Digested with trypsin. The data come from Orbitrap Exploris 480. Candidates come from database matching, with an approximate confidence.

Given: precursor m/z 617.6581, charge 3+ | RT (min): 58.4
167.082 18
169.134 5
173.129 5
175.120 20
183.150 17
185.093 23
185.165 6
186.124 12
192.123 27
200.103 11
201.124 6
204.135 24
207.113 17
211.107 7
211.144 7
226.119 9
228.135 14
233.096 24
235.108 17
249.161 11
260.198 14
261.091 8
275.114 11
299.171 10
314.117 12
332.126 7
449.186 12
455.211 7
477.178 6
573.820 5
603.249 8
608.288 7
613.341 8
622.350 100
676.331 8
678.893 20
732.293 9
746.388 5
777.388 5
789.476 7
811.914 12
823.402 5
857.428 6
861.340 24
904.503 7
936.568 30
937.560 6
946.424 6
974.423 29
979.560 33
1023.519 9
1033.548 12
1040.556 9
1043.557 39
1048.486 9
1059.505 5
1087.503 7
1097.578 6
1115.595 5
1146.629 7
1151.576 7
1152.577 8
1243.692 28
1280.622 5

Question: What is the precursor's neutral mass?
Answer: With 1.00728 as the proton mass, (m/z − 1.00728) × 3 = 1849.952 Da.

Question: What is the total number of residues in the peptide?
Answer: Residue count: 16.

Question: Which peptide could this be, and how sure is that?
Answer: EMAYIPLEDEVKTKGK
Match probability: 99%
Other possibilities: nothing close

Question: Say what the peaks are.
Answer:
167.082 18 n/a
169.134 5 n/a
173.129 5 n/a
175.120 20 n/a
183.150 17 n/a
185.093 23 n/a
185.165 6 n/a
186.124 12 y2-H2O
192.123 27 n/a
200.103 11 n/a
201.124 6 n/a
204.135 24 y2
207.113 17 n/a
211.107 7 n/a
211.144 7 n/a
226.119 9 n/a
228.135 14 n/a
233.096 24 a2
235.108 17 n/a
249.161 11 n/a
260.198 14 n/a
261.091 8 b2
275.114 11 n/a
299.171 10 n/a
314.117 12 b3-H2O
332.126 7 b3
449.186 12 n/a
455.211 7 int. PLED
477.178 6 b4-H2O
573.820 5 y10++
603.249 8 n/a
608.288 7 n/a
613.341 8 y11-H2O++
622.350 100 y11++
676.331 8 n/a
678.893 20 y12++
732.293 9 n/a
746.388 5 n/a
777.388 5 n/a
789.476 7 y7
811.914 12 n/a
823.402 5 n/a
857.428 6 n/a
861.340 24 n/a
904.503 7 y8
936.568 30 n/a
937.560 6 n/a
946.424 6 n/a
974.423 29 n/a
979.560 33 n/a
1023.519 9 n/a
1033.548 12 y9
1040.556 9 n/a
1043.557 39 n/a
1048.486 9 n/a
1059.505 5 n/a
1087.503 7 n/a
1097.578 6 n/a
1115.595 5 n/a
1146.629 7 y10
1151.576 7 n/a
1152.577 8 n/a
1243.692 28 y11
1280.622 5 n/a

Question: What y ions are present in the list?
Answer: y2, y7, y8, y9, y10, y11 and y12.

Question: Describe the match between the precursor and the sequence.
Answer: The deviation from the calculated m/z of 617.6571 is +1.6 ppm.

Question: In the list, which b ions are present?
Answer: b2 and b3.